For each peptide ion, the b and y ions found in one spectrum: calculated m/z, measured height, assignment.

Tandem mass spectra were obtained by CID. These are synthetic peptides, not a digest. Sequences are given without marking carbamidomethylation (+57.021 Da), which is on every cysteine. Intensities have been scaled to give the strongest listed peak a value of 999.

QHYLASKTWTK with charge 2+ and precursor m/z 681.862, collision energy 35
1234.658 / 19 = y10
1216.611 / 61 = b10
1115.563 / 22 = b9
1097.599 / 664 = y9
934.536 / 337 = y8
929.484 / 39 = b8
828.436 / 38 = b7
821.452 / 443 = y7
750.414 / 293 = y6
700.341 / 15 = b6
663.382 / 999 = y5
617.833 / 231 = y10(2+)
613.309 / 75 = b5
608.809 / 195 = b10(2+)
558.285 / 32 = b9(2+)
549.303 / 102 = y9(2+)
542.272 / 57 = b4
535.287 / 207 = y4
465.246 / 17 = b8(2+)
434.240 / 68 = y3
429.188 / 117 = b3
411.229 / 63 = y7(2+)
332.195 / 7 = y5(2+)
307.158 / 20 = b5(2+)
266.125 / 59 = b2
248.160 / 145 = y2

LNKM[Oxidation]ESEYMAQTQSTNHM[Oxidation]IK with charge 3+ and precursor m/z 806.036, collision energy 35
1405.656 / 6 = y12
1341.581 / 43 = b11
1274.616 / 26 = y11
1213.523 / 32 = b10
1203.579 / 25 = y10
1152.009 / 19 = y19(2+)
1142.486 / 64 = b9
1094.987 / 191 = y18(2+)
1078.956 / 33 = b18(2+)
1075.520 / 131 = y9
1030.940 / 502 = y17(2+)
1011.445 / 44 = b8
974.472 / 87 = y8
936.909 / 20 = b16(2+)
892.901 / 46 = y15(2+)
879.887 / 46 = b15(2+)
849.385 / 52 = y14(2+)
848.382 / 60 = b7
846.414 / 114 = y7
829.363 / 69 = b14(2+)
785.847 / 678 = b13(2+)
784.863 / 999 = y13(2+)
759.382 / 84 = y6
719.339 / 82 = b6
703.332 / 124 = y12(2+)
671.294 / 81 = b11(2+)
658.334 / 82 = y5
637.812 / 134 = y11(2+)
632.307 / 42 = b5
607.265 / 71 = b10(2+)
602.293 / 47 = y10(2+)
544.291 / 54 = y4
538.264 / 41 = y9(2+)
503.265 / 90 = b4
424.695 / 25 = b7(2+)
423.711 / 32 = y7(2+)
407.232 / 44 = y3
380.195 / 27 = y6(2+)
360.173 / 5 = b6(2+)
356.229 / 51 = b3
260.197 / 14 = y2
252.136 / 10 = b4(2+)

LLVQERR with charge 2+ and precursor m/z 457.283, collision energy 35
800.474 / 13 = y6
739.446 / 393 = b6
687.390 / 149 = y5
588.321 / 130 = y4
583.345 / 319 = b5
400.741 / 323 = y6(2+)
370.227 / 30 = b6(2+)
344.198 / 329 = y5(2+)
331.220 / 999 = y2
326.244 / 73 = b3
294.664 / 59 = y4(2+)
227.175 / 370 = b2
175.119 / 461 = y1

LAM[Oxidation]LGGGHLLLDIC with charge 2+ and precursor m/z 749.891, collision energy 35
1385.692 / 2 = y13
1320.734 / 781 = b13
1314.654 / 5 = y12
1207.650 / 803 = b12
1167.619 / 81 = y11
1092.623 / 996 = b11
1054.535 / 186 = y10
997.514 / 323 = y9
979.539 / 659 = b10
940.492 / 58 = y8
883.471 / 123 = y7
866.455 / 168 = b9
693.349 / 999 = y13(2+)
660.871 / 996 = b13(2+)
657.831 / 178 = y12(2+)
633.328 / 153 = y5
616.312 / 55 = b7
604.329 / 870 = b12(2+)
584.313 / 76 = y11(2+)
559.291 / 39 = b6
546.815 / 53 = b11(2+)
520.244 / 250 = y4
502.269 / 65 = b5
499.260 / 229 = y9(2+)
490.273 / 117 = b10(2+)
445.248 / 26 = b4
442.239 / 54 = y7(2+)
407.159 / 151 = y3
377.189 / 6 = b8(2+)
332.164 / 50 = b3
292.133 / 184 = y2